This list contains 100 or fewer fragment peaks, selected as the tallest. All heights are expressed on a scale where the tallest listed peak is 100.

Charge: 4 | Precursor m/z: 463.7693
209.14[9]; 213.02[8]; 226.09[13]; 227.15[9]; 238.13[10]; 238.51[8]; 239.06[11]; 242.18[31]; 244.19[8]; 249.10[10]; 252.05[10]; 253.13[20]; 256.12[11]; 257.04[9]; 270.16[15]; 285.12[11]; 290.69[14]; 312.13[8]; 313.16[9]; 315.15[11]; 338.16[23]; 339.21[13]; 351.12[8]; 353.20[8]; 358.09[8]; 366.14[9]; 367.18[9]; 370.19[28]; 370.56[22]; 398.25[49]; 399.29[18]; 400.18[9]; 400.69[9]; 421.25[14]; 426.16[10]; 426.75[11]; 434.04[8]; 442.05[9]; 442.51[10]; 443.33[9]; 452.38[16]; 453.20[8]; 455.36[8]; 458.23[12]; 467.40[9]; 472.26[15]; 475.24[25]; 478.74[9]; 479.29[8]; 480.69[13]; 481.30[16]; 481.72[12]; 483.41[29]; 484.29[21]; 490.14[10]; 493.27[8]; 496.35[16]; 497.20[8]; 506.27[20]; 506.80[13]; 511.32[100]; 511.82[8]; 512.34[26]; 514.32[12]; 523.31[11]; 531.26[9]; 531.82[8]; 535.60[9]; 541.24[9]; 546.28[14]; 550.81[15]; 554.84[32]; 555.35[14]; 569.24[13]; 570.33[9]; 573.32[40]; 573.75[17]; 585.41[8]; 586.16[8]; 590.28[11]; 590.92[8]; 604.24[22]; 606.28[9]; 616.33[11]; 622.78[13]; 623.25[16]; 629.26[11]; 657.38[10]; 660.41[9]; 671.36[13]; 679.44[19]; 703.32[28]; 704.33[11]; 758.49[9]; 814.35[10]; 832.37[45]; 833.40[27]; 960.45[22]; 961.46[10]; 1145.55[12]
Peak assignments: 338.16 -> y2 +YR; 475.24 -> y3 +H; 238.51 -> y3(2+); 604.24 -> y4 +E; 703.32 -> y5 +V; 832.37 -> y6 +E; 960.45 -> y7 +K; 480.69 -> y7(2+); 1145.55 -> y9 +GK; 573.32 -> y9(2+); 622.78 -> y10(2+) +V; 671.36 -> y11(2+) +P; 270.16 -> b2 +IR; 398.25 -> b3 +Q; 511.32 -> b4 +L; 256.12 -> b4(2+); 458.23 -> y3-NH3; 814.35 -> y6-H2O; 253.13 -> b2-NH3; 493.27 -> b4-H2O; 242.18 -> a2; 370.19 -> a3; 399.29 -> b3+i; 704.33 -> y5+i; 833.40 -> y6+i; 961.46 -> y7+i
Peptide: IRQLPVGKKEVEHYR
Estimated confidence: 0.99
Competing matches: none close
PTMs: none | Elemental formula: C83H138N26O22 | Mass error: +0.1 ppm | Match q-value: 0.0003 | Observed mass: 1851.048 Da | Residues the ladder does not order: I1-R2, G7-K8, Y14-R15

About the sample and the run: The biological material was derived from Homo sapiens. Proximity labeling with split TurboID in HEK293A cells co-transfected with NTD-RRP1B and CTD-PP1g, labeled with biotin for 4 h, to identify proteins near the RRP1B–PP1γ complex. Biotinylated proteins were affinity-purified and either digested on-bead or separated by SDS-PAGE. Streptavidin-agarose affinity purification of biotinylated proteins from one 15 cm dish; on-bead tryptic digestion; LC-MS/MS on LTQ Orbitrap with 45 or 60 min gradients; MaxQuant analysis. Recorded for this sample: strain: HEK293A; material: cells; genotype: co-transfected NTD-RRP1B and CTD-PP1g split TurboID; treatment: biotin labeling; time: 4 h biotin labeling; extract: streptavidin affinity purification, on-bead digestion. Digested with trypsin. Setup: LTQ Orbitrap, HCD. Fragments were measured at unit resolution, so match them within 0.5 m/z.